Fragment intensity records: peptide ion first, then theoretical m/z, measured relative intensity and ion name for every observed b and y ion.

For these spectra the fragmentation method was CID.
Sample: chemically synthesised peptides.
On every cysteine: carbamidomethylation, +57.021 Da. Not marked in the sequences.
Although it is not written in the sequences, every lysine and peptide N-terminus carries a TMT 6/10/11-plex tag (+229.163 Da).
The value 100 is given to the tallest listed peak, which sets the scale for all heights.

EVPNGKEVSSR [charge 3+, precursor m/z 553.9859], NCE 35
175.119 / 13.0 (y1)
262.151 / 3.0 (y2)
289.151 / 1.0 (y5++)
349.183 / 6.0 (y3)
359.213 / 54.0 (b1)
448.251 / 53.0 (y4)
458.281 / 61.0 (b2)
467.780 / 6.0 (y6++)
496.290 / 18.0 (y7++)
542.332 / 29.0 (b6++)
577.294 / 7.0 (y5)
601.838 / 84.0 (y9++)
606.853 / 100.0 (b7++)
651.372 / 75.0 (y10++)
656.387 / 66.0 (b8++)
669.377 / 9.0 (b4)
699.903 / 30.0 (b9++)
726.398 / 4.0 (b5)
743.419 / 78.0 (b10++)
991.573 / 1.0 (y7)
1105.616 / 1.0 (y8)
1202.669 / 4.0 (y9)

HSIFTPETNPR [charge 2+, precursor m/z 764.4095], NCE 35
272.172 / 9.0 (y2)
367.229 / 33.0 (b1)
386.215 / 4.0 (y3)
408.234 / 1.0 (b5++)
454.261 / 34.0 (b2)
487.262 / 55.0 (y4)
521.282 / 5.0 (b7++)
537.783 / 1.0 (y9++)
567.345 / 30.0 (b3)
571.806 / 1.0 (b8++)
581.299 / 1.0 (y10++)
616.305 / 3.0 (y5)
628.827 / 2.0 (b9++)
677.354 / 6.0 (b10++)
713.358 / 58.0 (y6)
714.414 / 56.0 (b4)
814.405 / 35.0 (y7)
815.461 / 46.0 (b5)
912.514 / 1.0 (b6)
961.474 / 80.0 (y8)
1041.557 / 39.0 (b7)
1074.558 / 40.0 (y9)
1142.604 / 5.0 (b8)
1161.590 / 100.0 (y10)
1256.647 / 22.0 (b9)
1353.700 / 8.0 (b10)

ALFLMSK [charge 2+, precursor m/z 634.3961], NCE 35
301.207 / 59.0 (b1)
376.276 / 73.0 (y1)
414.291 / 72.0 (b2)
427.754 / 1.0 (y5++)
463.308 / 59.0 (y2)
561.360 / 86.0 (b3)
594.348 / 92.0 (y3)
674.444 / 65.0 (b4)
707.432 / 74.0 (y4)
805.484 / 39.0 (b5)
854.501 / 100.0 (y5)
892.516 / 20.0 (b6)
967.585 / 59.0 (y6)

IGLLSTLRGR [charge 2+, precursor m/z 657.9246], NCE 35
232.140 / 9.8 (y2)
343.254 / 31.7 (b1)
345.206 / 2.4 (y6++)
388.242 / 4.9 (y3)
400.276 / 14.6 (b2)
401.748 / 4.9 (y7++)
458.290 / 2.4 (y8++)
486.801 / 4.9 (y9++)
501.326 / 12.2 (y4)
513.360 / 39.0 (b3)
542.358 / 26.8 (b8++)
570.869 / 48.8 (b9++)
602.373 / 14.6 (y5)
626.444 / 100.0 (b4)
689.405 / 19.5 (y6)
713.476 / 12.2 (b5)
802.489 / 19.5 (y7)
814.524 / 14.6 (b6)
915.573 / 7.3 (y8)
927.608 / 9.8 (b7)
972.595 / 34.2 (y9)
1083.709 / 19.5 (b8)
1140.730 / 21.9 (b9)

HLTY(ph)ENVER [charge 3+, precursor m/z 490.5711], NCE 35
152.584 / 1.0 (y2++)
175.119 / 32.0 (y1)
184.118 / 1.0 (b1++)
240.660 / 6.0 (b2++)
259.140 / 4.0 (y4++)
291.184 / 54.0 (b3++)
304.162 / 33.0 (y2)
323.661 / 1.0 (y5++)
367.229 / 81.0 (b1)
403.230 / 100.0 (y3)
412.699 / 38.0 (b4++)
445.176 / 10.0 (y6++)
477.220 / 64.0 (b5++)
480.313 / 80.0 (b2)
495.700 / 1.0 (y7++)
517.273 / 59.0 (y4)
534.242 / 69.0 (b6++)
552.242 / 40.0 (y8++)
581.361 / 20.0 (b3)
583.776 / 43.0 (b7++)
646.315 / 48.0 (y5)
648.297 / 32.0 (b8++)
824.391 / 6.0 (b4)
889.345 / 43.0 (y6)
953.433 / 3.0 (b5)
990.393 / 8.0 (y7)
1067.476 / 1.0 (b6)

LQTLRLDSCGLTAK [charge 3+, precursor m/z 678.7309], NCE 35
331.226 / 1.0 (y4++)
343.254 / 11.0 (b1)
376.276 / 19.0 (y1)
421.276 / 11.0 (b5++)
447.313 / 18.0 (y2)
471.313 / 7.0 (b2)
477.819 / 2.0 (b6++)
535.332 / 100.0 (b7++)
548.361 / 35.0 (y3)
572.361 / 7.0 (b3)
578.848 / 5.0 (b8++)
658.863 / 7.0 (b9++)
661.445 / 9.0 (y4)
685.445 / 6.0 (b4)
687.374 / 11.0 (b10++)
718.466 / 12.0 (y5)
731.916 / 6.0 (y11++)
743.916 / 12.0 (b11++)
782.440 / 10.0 (y12++)
794.440 / 7.0 (b12++)
829.958 / 6.0 (b13++)
841.546 / 2.0 (b5)
846.469 / 27.0 (y13++)
878.497 / 5.0 (y6)
954.630 / 1.0 (b6)
965.529 / 47.0 (y7)
1069.657 / 5.0 (b7)
1080.556 / 3.0 (y8)
1193.640 / 3.0 (y9)
1486.825 / 2.0 (b11)
1658.910 / 1.0 (b13)

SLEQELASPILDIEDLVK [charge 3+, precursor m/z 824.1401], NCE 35
376.276 / 100.0 (y1)
473.295 / 2.1 (y6++)
475.344 / 41.7 (y2)
559.329 / 4.2 (b3)
587.350 / 2.1 (y8++)
588.428 / 6.2 (y3)
687.387 / 4.2 (b4)
692.418 / 8.3 (y10++)
703.455 / 14.6 (y4)
735.934 / 4.2 (y11++)
816.430 / 6.2 (b5)
832.498 / 14.6 (y5)
929.514 / 10.4 (b6)
945.582 / 4.2 (y6)
1000.551 / 41.7 (b7)
1060.609 / 8.3 (y7)
1087.583 / 33.3 (b8)
1173.693 / 2.1 (y8)
1297.720 / 4.2 (b10)
1383.830 / 2.1 (y10)
1410.804 / 4.2 (b11)

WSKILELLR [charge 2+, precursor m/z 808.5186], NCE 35
288.203 / 2.0 (y2)
401.287 / 29.0 (y3)
416.250 / 12.0 (b1)
487.315 / 12.0 (b4++)
503.282 / 5.0 (b2)
530.330 / 10.0 (y4)
543.857 / 19.0 (b5++)
557.381 / 5.0 (y7++)
600.898 / 11.0 (y8++)
608.379 / 96.0 (b6++)
643.414 / 12.0 (y5)
664.921 / 100.0 (b7++)
721.463 / 72.0 (b8++)
756.498 / 13.0 (y6)
860.539 / 13.0 (b3)
973.624 / 13.0 (b4)
1086.708 / 17.0 (b5)
1113.756 / 9.0 (y7)
1200.788 / 24.0 (y8)
1215.750 / 40.0 (b6)
1328.834 / 18.0 (b7)
1441.918 / 27.0 (b8)

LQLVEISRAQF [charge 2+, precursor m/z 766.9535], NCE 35
343.254 / 37.5 (b1)
425.725 / 4.7 (y7++)
471.313 / 43.8 (b2)
475.259 / 4.7 (y8++)
521.283 / 9.4 (y4)
531.801 / 1.6 (y9++)
584.397 / 82.8 (b3)
595.830 / 6.2 (y10++)
608.315 / 21.9 (y5)
620.385 / 17.2 (b9++)
683.465 / 57.8 (b4)
684.414 / 100.0 (b10++)
721.399 / 78.1 (y6)
812.508 / 96.9 (b5)
850.442 / 37.5 (y7)
925.592 / 28.1 (b6)
949.510 / 45.3 (y8)
1012.624 / 15.6 (b7)
1062.594 / 40.6 (y9)
1168.725 / 1.6 (b8)
1190.653 / 51.6 (y10)
1239.762 / 3.1 (b9)

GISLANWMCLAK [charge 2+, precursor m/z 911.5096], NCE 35
287.192 / 29.5 (b1)
376.276 / 100.0 (y1)
400.276 / 62.3 (b2)
447.313 / 72.1 (y2)
487.308 / 67.2 (b3)
560.397 / 36.1 (y3)
576.299 / 9.8 (y7++)
600.392 / 72.1 (b4)
668.359 / 9.8 (y9++)
671.429 / 91.8 (b5)
711.875 / 3.3 (y10++)
720.428 / 86.9 (y4)
785.472 / 91.8 (b6)
851.468 / 77.1 (y5)
971.551 / 54.1 (b7)
1037.547 / 44.3 (y6)
1102.592 / 37.7 (b8)
1151.590 / 49.2 (y7)
1222.627 / 41.0 (y8)
1262.622 / 11.5 (b9)
1335.711 / 9.8 (y9)
1375.706 / 9.8 (b10)
1422.744 / 27.9 (y10)
1446.744 / 22.9 (b11)
1535.828 / 3.3 (y11)